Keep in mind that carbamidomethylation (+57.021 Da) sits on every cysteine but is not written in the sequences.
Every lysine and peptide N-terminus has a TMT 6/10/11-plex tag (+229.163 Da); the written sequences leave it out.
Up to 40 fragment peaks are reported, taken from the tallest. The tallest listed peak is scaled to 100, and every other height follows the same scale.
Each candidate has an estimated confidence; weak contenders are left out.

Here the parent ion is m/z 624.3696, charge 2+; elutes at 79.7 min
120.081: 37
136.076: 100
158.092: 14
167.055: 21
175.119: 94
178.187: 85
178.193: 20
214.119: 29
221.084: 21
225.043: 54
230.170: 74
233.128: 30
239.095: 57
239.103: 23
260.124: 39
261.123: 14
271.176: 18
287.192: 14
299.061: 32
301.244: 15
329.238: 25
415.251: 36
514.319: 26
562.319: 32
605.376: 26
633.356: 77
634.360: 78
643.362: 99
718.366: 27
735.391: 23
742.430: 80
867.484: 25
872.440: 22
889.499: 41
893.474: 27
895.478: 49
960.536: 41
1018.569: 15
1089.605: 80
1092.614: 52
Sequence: GQVEVFALR
Chance of being right: 99%
Theoretical neutral mass: 1246.7237 Da | Precursor mass error: +0.8 ppm | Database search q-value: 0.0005 | Protein match: Glutamate-rich WD repeat-containing protein 1 (GRWD1, Q9BQ67) | Position in protein: 173-181 | Protein's organism: Homo sapiens | Stretches of unproven order: none
Fragment annotation: 175.12 (y1), 605.38 (y5), 287.19 (b1), 415.25 (b2), 514.32 (b3), 643.36 (b4), 742.43 (b5), 889.50 (b6), 960.54 (b7), 158.09 (y1-NH3), 271.18 (y2-NH3), 120.08 (imm(F)), 230.17 (whole tag)

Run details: Species sampled: Homo sapiens. The protease here was trypsin. Recorded with HCD fragmentation (instrument: Q Exactive).